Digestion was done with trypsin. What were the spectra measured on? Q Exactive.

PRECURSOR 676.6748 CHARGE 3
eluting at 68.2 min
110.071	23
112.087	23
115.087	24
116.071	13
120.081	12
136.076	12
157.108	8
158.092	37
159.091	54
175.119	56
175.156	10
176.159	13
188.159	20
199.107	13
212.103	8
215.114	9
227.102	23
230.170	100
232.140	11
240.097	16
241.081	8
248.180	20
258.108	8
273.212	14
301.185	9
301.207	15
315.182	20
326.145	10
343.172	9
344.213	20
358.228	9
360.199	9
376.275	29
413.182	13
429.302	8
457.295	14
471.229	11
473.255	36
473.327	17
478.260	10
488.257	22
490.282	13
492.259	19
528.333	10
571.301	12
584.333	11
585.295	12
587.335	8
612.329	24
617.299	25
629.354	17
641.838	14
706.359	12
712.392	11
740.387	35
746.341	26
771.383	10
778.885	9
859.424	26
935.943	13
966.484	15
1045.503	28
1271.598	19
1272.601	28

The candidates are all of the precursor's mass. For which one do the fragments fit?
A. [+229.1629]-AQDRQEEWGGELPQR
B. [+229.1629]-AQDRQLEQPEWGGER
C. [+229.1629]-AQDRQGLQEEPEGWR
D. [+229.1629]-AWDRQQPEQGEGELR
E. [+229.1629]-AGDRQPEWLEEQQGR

Chosen: E ([+229.1629]-AGDRQPEWLEEQQGR). Matched b and y ions stand at 3 for A, 2 for B, 2 for C, 3 for D and 18 for E.

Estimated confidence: very high
Peak identities: 112.087 is imm R-NH3, 157.108 is y1-H2O, 158.092 is y1-NH3, 159.091 is imm W, 175.119 is y1, 199.107 is int(PE-CO), 215.114 is y2-NH3, 227.102 is int(PE), 230.170 is tag ion, 232.140 is y2, 240.097 is int(EQ-H2O), 258.108 is int(EQ), 273.212 is a1, 301.207 is b1, 315.182 is b4^2, 343.172 is y3-NH3, 358.228 is b2, 360.199 is y3, 413.182 is int(PEW), 471.229 is y4-NH3, 473.255 is b3, 488.257 is y4, 492.259 is b7^2, 585.295 is b8^2, 612.329 is b4-NH3, 617.299 is y5, 629.354 is b4, 641.838 is b9^2, 706.359 is b10^2, 740.387 is b5-NH3, 746.341 is y6, 859.424 is y7, 966.484 is b7-NH3, 1045.503 is y8, 1271.598 is y10, 1272.601 is y10 isotope